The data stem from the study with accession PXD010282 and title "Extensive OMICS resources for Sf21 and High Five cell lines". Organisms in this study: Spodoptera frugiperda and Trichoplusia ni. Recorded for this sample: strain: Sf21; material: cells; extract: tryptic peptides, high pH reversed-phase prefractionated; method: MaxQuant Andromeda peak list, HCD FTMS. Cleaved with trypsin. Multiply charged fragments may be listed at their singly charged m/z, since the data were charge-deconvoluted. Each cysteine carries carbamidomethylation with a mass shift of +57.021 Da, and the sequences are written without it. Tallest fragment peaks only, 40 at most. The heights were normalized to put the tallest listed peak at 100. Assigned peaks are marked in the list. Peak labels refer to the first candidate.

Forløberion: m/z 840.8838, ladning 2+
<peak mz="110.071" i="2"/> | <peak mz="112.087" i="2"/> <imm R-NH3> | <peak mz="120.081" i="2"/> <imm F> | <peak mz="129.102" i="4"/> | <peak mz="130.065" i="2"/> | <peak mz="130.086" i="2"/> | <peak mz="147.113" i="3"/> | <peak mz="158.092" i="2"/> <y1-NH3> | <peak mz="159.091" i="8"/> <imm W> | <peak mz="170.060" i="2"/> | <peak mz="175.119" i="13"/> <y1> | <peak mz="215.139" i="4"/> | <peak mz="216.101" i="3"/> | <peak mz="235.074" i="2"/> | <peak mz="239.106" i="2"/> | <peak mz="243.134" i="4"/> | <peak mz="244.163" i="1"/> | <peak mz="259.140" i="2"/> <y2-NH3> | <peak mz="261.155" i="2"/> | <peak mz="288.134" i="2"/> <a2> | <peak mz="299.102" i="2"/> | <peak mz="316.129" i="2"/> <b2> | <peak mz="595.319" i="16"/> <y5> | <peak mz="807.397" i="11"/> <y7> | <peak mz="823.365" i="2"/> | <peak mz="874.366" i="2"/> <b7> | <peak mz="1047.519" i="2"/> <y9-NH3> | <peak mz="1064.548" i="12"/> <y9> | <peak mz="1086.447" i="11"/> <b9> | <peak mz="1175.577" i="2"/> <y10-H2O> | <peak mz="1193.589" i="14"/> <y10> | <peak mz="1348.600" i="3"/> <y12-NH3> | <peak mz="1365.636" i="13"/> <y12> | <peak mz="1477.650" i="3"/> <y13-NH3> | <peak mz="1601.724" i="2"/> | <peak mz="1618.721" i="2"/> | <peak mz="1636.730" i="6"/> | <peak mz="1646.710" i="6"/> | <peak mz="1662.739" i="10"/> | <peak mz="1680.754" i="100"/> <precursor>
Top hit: WEGDETRPDTFATR (0.90)
Monoisotopic mass: 1679.7540 Da
Error: -0.5 ppm
Matched intensity: 79%
From protein: Histone deacetylase 6 isoform X1 (LOC118273545, A0A9R0EZ38)
Position in protein: 468-481
Order not fixed by the main ion series: W1-E2, G3-D4, T6-R7, P8-D9, T10-T13